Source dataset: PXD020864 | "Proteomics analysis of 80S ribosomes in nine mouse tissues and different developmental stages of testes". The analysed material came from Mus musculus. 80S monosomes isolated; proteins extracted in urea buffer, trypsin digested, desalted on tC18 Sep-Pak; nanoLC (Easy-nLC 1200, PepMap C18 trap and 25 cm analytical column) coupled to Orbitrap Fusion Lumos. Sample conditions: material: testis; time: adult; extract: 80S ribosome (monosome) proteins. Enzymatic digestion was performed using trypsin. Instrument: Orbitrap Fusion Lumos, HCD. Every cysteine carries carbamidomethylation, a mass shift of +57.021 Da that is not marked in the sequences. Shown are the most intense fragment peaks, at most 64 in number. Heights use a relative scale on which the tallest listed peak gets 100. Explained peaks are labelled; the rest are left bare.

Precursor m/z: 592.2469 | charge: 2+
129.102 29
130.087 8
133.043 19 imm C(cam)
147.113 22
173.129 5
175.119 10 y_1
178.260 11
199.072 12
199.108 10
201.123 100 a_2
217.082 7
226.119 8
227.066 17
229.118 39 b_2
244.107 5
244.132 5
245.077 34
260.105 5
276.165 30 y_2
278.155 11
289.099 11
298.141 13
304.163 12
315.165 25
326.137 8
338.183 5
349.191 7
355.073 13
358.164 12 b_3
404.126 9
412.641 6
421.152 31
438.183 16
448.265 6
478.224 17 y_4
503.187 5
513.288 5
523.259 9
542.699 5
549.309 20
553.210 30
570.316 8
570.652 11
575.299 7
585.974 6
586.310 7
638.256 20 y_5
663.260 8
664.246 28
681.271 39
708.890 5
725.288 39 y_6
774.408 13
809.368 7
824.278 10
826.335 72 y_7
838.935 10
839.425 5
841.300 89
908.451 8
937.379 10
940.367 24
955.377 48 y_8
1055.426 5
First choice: DLETSCSDTR (confident, 99%)
PTMs: only the fixed ones; Chemical formula: C44H74N14O22S; Precursor mass error: -2.6 ppm; Matched intensity: 36%; Organism: Mus musculus; Order not shown by the fragments: D1-L2, S7-D8